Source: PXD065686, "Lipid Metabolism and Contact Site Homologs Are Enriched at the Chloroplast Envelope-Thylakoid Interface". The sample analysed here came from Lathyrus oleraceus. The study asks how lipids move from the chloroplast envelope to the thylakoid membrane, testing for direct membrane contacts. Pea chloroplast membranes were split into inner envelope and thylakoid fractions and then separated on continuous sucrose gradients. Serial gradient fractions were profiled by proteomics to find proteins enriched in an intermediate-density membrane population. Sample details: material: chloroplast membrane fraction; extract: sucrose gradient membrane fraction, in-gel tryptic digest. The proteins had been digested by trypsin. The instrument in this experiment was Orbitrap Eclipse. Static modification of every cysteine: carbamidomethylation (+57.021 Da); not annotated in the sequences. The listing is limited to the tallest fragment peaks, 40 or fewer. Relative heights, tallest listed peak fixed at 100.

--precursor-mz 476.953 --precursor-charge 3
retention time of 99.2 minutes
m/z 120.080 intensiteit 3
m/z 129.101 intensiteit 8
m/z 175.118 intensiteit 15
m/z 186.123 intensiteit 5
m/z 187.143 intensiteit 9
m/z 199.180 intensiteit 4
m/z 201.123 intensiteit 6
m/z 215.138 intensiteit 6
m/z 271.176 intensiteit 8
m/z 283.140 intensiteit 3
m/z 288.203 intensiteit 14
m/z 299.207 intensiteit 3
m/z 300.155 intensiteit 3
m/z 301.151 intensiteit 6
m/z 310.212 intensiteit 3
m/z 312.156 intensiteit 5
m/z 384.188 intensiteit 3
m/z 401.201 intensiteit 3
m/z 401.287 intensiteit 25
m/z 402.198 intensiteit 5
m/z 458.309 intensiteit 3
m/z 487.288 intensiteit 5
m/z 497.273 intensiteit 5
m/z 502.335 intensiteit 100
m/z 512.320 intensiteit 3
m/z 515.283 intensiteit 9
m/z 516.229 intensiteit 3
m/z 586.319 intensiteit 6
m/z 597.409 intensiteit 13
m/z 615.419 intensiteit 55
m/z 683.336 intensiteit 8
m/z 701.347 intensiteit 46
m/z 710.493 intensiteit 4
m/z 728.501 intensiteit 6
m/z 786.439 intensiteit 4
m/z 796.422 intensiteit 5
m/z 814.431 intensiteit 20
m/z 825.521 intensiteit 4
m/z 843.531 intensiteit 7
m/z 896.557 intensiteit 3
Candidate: GKDTIADILTLIR
Match probability: 0.99
Modified residues: none; Chemical formula: C63H113N17O20; From protein: Small ribosomal subunit protein uS8c (rps8, D5MAM5); Position in protein: 2-14
Explained peaks: {"y1": 175.118, "y2": 288.203, "y3": 401.287, "y4": 502.335, "y5": 615.419, "y6": 728.501, "y7": 843.531, "b2": 186.123, "b3": 301.151, "b4": 402.198, "b5": 515.283, "b6": 586.319, "b7": 701.347, "b8": 814.431, "y2-NH3": 271.176, "y5-H2O": 597.409, "y5-H2O(2+)": 299.207, "y6-H2O": 710.493, "y7-H2O": 825.521, "y8-H2O": 896.557, "b3-H2O": 283.140, "b4-H2O": 384.188, "b5-H2O": 497.273, "b7-H2O": 683.336, "b8-H2O": 796.422, "a5": 487.288, "a8": 786.439, "internal TI-CO": 187.143, "internal TI": 215.138, "internal IAD": 300.155, "internal DTIA": 401.201}